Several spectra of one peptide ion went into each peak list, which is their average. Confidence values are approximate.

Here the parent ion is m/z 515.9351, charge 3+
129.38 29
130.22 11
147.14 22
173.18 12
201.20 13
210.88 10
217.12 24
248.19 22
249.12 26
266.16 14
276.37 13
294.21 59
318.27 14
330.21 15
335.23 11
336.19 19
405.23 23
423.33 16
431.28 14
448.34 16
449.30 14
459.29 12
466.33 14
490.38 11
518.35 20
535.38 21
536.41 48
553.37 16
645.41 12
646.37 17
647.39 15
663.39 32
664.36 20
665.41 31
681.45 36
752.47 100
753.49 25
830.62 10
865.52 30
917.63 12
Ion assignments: 147.14 is y1 | 294.21 is y2 | 423.33 is y3 | 536.41 is y4 | 665.41 is y5 | 752.47 is y6 | 865.52 is y7 | 266.16 is b2 | 466.33 is b4 | 553.37 is b5 | 681.45 is b6 | 518.35 is y4-H2O | 248.19 is b2-H2O | 249.12 is b2-NH3 | 335.23 is b3-H2O | 336.19 is b3-NH3 | 448.34 is b4-H2O | 535.38 is b5-H2O | 663.39 is b6-H2O | 753.49 is y6 M+1
Possible peptides:
1. QHSLSQLSELEFK (confidence 99%)
PTMs: none
Calculated mass: 1544.7835 Da
Share of listed intensity explained: 66%
Stretches of unproven order: Q1-H2, S3-L4

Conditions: The sample was obtained from Zea mays. Note that fragmentation was by HCD. Fragment masses are of low resolution, good to about 0.5 m/z.